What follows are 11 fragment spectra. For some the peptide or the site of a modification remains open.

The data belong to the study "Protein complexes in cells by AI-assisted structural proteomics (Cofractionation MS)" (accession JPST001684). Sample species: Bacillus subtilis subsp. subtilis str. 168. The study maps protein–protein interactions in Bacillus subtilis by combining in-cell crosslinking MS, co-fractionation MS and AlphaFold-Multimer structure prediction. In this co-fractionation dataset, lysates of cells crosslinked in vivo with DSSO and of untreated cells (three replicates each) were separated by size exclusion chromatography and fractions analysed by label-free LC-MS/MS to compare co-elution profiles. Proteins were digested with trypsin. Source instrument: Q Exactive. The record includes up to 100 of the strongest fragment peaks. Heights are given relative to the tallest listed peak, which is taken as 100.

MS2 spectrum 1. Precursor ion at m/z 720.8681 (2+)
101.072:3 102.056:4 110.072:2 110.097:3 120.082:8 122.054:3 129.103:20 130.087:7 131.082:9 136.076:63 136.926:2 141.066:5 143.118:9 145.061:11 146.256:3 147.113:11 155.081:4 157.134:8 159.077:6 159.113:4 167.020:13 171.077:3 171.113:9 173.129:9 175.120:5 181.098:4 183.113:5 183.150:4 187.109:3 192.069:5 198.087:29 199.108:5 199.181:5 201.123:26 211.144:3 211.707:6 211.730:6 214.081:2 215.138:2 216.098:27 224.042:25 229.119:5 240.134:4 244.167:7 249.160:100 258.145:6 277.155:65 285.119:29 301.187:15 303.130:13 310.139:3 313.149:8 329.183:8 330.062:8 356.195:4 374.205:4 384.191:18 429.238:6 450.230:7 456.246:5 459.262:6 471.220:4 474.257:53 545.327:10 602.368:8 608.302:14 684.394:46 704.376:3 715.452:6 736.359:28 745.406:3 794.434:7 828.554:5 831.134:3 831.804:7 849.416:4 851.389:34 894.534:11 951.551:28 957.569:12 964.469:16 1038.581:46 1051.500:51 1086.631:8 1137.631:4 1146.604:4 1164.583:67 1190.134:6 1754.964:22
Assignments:
  175.120 y1
  450.230 y4
  608.302 y6
  736.359 y7
  851.389 y8
  964.469 y9
  1051.500 y10
  1164.583 y11
  277.155 b2
  459.262 b4-H2O
  249.160 a2
  429.238 internal-LSLD
  101.072 Q immonium
  136.076 Y immonium
Putative IDs:
  YILSLDQGTTSSR (prob. 99%)
Precursor neutral mass: 1439.722 Da

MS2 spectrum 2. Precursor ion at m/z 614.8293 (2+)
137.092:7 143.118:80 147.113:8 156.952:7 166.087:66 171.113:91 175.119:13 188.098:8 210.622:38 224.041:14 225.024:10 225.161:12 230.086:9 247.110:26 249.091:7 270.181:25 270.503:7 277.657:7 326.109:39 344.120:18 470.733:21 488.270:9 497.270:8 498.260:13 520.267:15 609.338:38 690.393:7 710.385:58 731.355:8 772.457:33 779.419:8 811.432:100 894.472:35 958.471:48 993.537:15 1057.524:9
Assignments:
  175.119 y1
  609.338 y5
  710.385 y6
  811.432 y7
  958.471 y8
  171.113 b2
  270.181 b3
  894.472 y8-CH4SO
  470.733 y8-H2O++
  993.537 y9-CH4SO
  520.267 y9-H2O++
  143.118 a2
  247.110 internal-VM(ox)
  249.091 internal-M(ox)T
Putative IDs:
  AVVM(ox)TTGTYLR with an M+1 precursor (prob. 90%)
Precursor neutral mass: 1227.644 Da (M+1 peak)

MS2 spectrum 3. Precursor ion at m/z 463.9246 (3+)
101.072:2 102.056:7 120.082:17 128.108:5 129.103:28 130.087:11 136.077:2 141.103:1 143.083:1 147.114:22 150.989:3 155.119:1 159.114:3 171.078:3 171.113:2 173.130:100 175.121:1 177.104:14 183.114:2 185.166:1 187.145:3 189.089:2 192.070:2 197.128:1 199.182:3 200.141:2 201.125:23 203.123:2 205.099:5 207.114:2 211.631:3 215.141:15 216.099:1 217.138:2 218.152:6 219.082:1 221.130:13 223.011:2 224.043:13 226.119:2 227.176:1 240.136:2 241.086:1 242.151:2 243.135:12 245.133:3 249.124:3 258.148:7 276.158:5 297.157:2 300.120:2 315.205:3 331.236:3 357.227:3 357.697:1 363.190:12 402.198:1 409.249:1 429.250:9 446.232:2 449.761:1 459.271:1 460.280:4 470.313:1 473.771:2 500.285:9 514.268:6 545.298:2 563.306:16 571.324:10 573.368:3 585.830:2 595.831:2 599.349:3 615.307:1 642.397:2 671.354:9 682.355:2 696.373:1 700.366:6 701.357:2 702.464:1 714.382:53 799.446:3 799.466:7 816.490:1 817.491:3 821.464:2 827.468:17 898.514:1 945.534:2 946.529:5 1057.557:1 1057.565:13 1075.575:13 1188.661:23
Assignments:
  147.114 y1
  276.158 y2
  363.190 y3
  563.306 y5
  201.125 b2
  357.227 b3
  470.313 b4
  599.349 b5
  714.382 b6
  357.697 b6++
  827.468 b7
  129.103 y1-H2O
  130.087 y1-NH3
  258.148 y2-H2O
  446.232 y4-H2O
  545.298 y5-H2O
  183.114 b2-H2O
  696.373 b6-H2O
  173.130 a2
  171.078 internal-TS-H2O
  189.089 internal-TS
  215.141 internal-IE-CO
  243.135 internal-IE
  514.268 internal-RIED
  102.056 E immonium
Putative IDs:
  SIRIEDIVTSEK (prob. 99%)
Precursor neutral mass: 1388.752 Da

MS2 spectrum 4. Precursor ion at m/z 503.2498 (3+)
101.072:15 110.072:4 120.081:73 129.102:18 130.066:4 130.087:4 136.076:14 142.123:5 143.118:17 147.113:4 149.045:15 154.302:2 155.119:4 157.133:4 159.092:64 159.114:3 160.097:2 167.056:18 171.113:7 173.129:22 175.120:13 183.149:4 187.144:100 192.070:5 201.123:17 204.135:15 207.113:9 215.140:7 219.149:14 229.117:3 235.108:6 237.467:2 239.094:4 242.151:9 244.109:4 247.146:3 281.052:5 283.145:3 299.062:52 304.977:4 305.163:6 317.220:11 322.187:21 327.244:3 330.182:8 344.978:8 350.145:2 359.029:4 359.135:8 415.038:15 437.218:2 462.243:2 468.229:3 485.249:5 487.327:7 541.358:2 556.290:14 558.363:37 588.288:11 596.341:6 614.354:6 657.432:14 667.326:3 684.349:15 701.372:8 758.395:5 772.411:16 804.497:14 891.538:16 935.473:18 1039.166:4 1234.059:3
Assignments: nothing assigned
Putative IDs: no reliable match
Precursor neutral mass: 1506.728 Da

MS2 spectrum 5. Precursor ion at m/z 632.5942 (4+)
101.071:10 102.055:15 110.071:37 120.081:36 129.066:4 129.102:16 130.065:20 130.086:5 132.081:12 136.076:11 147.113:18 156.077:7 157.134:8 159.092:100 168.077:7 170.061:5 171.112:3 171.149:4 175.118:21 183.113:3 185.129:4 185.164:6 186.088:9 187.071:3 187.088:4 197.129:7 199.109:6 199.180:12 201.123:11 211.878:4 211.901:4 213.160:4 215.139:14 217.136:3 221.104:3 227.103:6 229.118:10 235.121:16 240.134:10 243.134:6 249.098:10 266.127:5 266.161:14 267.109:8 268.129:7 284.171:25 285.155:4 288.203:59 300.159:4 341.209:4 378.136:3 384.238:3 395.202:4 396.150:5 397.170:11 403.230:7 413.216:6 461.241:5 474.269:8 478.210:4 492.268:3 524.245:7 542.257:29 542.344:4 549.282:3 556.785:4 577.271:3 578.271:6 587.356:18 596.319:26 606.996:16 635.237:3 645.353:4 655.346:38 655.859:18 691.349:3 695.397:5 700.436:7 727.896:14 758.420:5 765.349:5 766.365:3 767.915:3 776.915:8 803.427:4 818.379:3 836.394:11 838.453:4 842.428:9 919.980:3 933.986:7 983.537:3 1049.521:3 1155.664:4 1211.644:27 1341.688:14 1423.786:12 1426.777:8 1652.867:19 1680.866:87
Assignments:
  175.118 y1
  288.203 y2
  403.230 y3
  474.269 y4
  587.356 y5
  700.436 y6
  1155.664 y10
  695.397 y12++
  266.127 b2
  765.349 b7
  836.394 b8
  249.098 b2-NH3
  635.237 b6-NH3
  818.379 b8-H2O
  101.071 a1
  102.055 E immonium
  110.071 H immonium
Putative IDs:
  QHAEGELAISVPHQDVLILADIR with an M+3 precursor (prob. 99%)
Precursor neutral mass: 2526.348 Da (M+3 peak)

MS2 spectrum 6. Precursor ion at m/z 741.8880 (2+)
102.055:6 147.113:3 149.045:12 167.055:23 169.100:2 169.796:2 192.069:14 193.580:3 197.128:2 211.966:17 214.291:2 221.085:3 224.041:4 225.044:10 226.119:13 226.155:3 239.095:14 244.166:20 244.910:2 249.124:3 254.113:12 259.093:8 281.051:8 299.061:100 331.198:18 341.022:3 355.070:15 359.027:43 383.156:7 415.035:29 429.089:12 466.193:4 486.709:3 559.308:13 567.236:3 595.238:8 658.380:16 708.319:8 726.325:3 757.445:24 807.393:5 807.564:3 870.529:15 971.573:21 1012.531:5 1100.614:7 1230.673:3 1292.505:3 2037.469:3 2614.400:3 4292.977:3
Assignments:
  147.113 y1
  244.166 y2
  331.198 y3
  559.308 y5
  658.380 y6
  757.445 y7
  870.529 y8
  971.573 y9
  1100.614 y10
  254.113 b3
  383.156 b4
  726.325 b7
  226.155 y2-H2O
  595.238 b6-H2O
  708.319 b7-H2O
  807.393 b8-H2O
  226.119 a3
  102.055 E immonium
Putative IDs:
  N(-nh3)GVEETLVVDLSPK (prob. 70%)
Precursor neutral mass: 1481.761 Da

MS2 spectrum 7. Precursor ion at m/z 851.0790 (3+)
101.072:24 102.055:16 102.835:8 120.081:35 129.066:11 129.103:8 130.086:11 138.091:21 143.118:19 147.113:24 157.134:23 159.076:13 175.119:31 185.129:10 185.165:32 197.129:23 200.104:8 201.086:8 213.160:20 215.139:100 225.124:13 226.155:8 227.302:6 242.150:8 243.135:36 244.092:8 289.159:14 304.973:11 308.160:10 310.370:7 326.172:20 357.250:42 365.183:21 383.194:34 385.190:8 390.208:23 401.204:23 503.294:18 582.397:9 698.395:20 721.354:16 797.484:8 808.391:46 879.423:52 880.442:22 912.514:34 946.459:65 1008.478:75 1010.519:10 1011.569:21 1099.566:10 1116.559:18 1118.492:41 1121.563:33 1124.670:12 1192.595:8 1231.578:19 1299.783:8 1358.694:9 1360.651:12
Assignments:
  175.119 y1
  289.159 y2
  390.208 y3
  503.294 y4
  721.354 y5
  808.391 y6
  879.423 y7
  1008.478 y8
  1121.563 y9
  1192.595 y10
  1118.492 b11
  1231.578 b12
  401.204 internal-LEAS
  101.072 Q immonium
  102.055 E immonium
  120.081 F immonium
Putative IDs:
  GGTEVHFGEFGIQALEASW(diox)ITNR (prob. 90%)
Precursor neutral mass: 2550.215 Da

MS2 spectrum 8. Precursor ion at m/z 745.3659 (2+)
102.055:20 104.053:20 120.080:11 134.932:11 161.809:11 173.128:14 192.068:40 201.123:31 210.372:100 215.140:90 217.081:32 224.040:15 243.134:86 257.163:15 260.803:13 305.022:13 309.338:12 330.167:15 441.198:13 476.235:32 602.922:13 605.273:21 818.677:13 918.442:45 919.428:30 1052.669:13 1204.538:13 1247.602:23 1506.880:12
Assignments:
  476.235 y4
  605.273 y5
  918.442 y8
  1247.602 y11
  243.134 b2
  330.167 b3
  441.198 b4-H2O
  215.140 a2
  217.081 internal-ES
  102.055 E immonium
Putative IDs:
  IESEIAELEGEE(me)K (prob. 20%)
  IESEIAELEGE(me)EK (prob. 20%)
The peaks do not settle the modification site.
Precursor neutral mass: 1488.717 Da

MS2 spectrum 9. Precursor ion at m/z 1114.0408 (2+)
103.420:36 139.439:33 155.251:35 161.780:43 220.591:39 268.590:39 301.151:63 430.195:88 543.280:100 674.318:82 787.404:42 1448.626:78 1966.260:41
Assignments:
  301.151 y3
  430.195 y4
  543.280 y5
  674.318 y6
  787.404 y7
Putative IDs:
  LLGGGGPNIDC[+71.0371]DASVLMLEN[-17.0265]GK (prob. 35%)
Precursor neutral mass: 2226.067 Da

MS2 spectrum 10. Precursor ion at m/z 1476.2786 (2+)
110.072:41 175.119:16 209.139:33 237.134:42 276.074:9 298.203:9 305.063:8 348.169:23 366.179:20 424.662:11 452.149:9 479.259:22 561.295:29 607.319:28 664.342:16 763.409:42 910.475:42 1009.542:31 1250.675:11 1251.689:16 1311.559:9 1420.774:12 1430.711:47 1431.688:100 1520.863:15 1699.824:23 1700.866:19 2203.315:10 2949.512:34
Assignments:
  175.119 y1
  561.295 y5
  1430.711 y12
  237.134 b2
  366.179 b3
  479.259 b4
  607.319 b5
  664.342 b6
  763.409 b7
  910.475 b8
  1009.542 b9
  1250.675 b11
  1420.774 b13
  348.169 b3-H2O
  209.139 a2
  110.072 H immonium
Putative IDs:
  HVELQGVFVQIGLVPNTEWLEGTVER with an M+2 precursor (prob. 85%)
  HVELQGVFVQIGLVPN(deam)TEWLEGTVER with an M+1 precursor (prob. 15%)
The 1 Da shift has two readings: isotope or deamidation.
Precursor neutral mass: 2950.543 Da (M+2 peak)

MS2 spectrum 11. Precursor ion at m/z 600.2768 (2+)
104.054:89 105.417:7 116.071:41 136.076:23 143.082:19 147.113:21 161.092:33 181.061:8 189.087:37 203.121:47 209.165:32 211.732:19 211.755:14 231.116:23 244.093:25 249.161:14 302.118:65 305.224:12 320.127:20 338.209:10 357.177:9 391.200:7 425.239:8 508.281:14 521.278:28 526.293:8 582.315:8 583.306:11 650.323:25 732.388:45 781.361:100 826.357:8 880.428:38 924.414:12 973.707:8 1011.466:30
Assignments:
  147.113 y1
  521.278 y5
  650.323 y6
  781.361 y7
  880.428 y8
  1011.466 y9
  189.087 b2
  320.127 b3
  302.118 b3-H2O
  161.092 a2
  203.121 internal-MV-CO
  231.116 internal-MV
  104.054 M immonium
Putative IDs:
  STMVMEGSMVK (prob. 99%)
Precursor neutral mass: 1198.539 Da